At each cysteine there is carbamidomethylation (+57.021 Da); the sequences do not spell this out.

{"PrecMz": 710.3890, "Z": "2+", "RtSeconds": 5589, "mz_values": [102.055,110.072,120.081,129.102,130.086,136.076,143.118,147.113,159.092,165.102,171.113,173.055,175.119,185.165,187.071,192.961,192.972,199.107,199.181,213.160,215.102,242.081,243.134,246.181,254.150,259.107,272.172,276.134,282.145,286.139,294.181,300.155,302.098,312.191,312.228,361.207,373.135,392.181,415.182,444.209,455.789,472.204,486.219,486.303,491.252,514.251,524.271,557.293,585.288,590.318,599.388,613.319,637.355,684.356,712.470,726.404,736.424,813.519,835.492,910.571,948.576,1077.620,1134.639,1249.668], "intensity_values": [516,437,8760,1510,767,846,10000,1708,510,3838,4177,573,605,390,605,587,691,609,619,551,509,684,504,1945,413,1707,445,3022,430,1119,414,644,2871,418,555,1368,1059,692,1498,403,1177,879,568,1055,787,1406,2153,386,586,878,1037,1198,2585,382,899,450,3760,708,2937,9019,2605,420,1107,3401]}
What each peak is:
m/z 143.118: a2
m/z 171.113: b2
m/z 736.424: y6
m/z 1249.668: y11
m/z 835.492: y7
m/z 302.098: internal DGE
m/z 948.576: y8
m/z 637.355: y5
m/z 524.271: y4
m/z 246.181: y2
m/z 147.113: y1
m/z 129.102: y1-H2O
m/z 415.182: internal DGEL
m/z 361.207: y3
m/z 286.139: b3
m/z 1134.639: y10
m/z 472.204: b5
m/z 136.076: imm Y
m/z 491.252: internal VLYD
m/z 130.086: y1-NH3
m/z 392.181: internal LYD
m/z 300.155: internal GEL
m/z 187.071: internal GE
m/z 585.288: b6
m/z 173.055: internal DG
m/z 312.228: internal LVV
m/z 213.160: internal LV
m/z 102.055: imm E
m/z 215.102: internal VD
m/z 243.134: internal EL
m/z 282.145: internal GEL-H2O
m/z 1077.620: y9
m/z 444.209: a5
m/z 185.165: internal LV-CO
m/z 557.293: a6
m/z 684.356: b7
Ranked matches:
1. AVDGELVVLYDVK (confidence 99%)
Mods: none
Formula: C65H106N14O21
Error: -1.6 ppm
Matched intensity: 57%
Cleavages seen: 11 of 12

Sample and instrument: The sample analysed here came from Homo sapiens. Experimental condition: extract: depleted plasma, basic reversed-phase peptide fraction; fraction: 7. Peptide fragmentation: HCD.